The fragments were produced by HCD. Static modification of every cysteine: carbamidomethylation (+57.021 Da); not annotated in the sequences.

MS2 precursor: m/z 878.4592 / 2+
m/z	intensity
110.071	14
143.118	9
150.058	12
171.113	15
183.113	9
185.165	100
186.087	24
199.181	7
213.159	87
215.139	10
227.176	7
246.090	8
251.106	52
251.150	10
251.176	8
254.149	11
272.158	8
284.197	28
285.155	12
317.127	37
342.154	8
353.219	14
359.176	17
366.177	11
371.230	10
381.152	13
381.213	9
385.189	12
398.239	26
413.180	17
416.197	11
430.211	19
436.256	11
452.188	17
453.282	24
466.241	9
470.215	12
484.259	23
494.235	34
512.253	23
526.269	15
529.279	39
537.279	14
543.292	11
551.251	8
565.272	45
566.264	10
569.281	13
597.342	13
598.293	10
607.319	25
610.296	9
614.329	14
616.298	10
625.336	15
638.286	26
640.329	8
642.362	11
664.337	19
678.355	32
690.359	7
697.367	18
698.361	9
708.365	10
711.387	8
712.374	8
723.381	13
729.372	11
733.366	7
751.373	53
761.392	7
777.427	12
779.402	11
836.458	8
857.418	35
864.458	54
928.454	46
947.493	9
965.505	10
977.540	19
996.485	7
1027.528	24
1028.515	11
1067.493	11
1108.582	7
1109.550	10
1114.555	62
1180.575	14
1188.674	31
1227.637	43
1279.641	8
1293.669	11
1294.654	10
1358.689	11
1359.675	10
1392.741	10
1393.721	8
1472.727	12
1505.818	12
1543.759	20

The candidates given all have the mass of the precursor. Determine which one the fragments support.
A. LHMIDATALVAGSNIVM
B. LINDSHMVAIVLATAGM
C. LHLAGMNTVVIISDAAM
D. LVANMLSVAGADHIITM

D, LVANMLSVAGADHIITM.

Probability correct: 99%
Peak assignments: {"a2": 185.165, "b2": 213.159, "y11": 1114.555, "y2": 251.106, "y9": 928.454, "y12": 1227.637, "b5": 529.279, "internal-ANM": 317.127, "y8": 857.418, "b3": 284.197, "b4": 398.239, "y10": 1027.528, "internal-AN": 186.087, "b5-NH3": 512.253, "y15": 1543.759, "internal-ANML": 430.211, "internal-NML": 359.176, "b6-NH3": 625.336, "internal-VA": 171.113, "y5": 614.329, "imm. H": 110.071, "internal-GADH": 381.152, "b15": 1505.818, "y14": 1472.727, "y1": 150.058, "internal-VAN": 285.155, "internal-DHI": 366.177, "y13": 1358.689, "b6": 642.362, "internal-VANM": 416.197, "internal-IT": 215.139, "internal-LSVA": 371.230, "internal-HI": 251.150, "b14": 1392.741, "b4-NH3": 381.213, "internal-VA-CO": 143.118, "b13(2+)": 640.329, "b7-NH3": 712.374, "b13": 1279.641, "internal-NM": 246.090, "b7-H2O": 711.387, "internal-II-CO": 199.181, "internal-II": 227.176}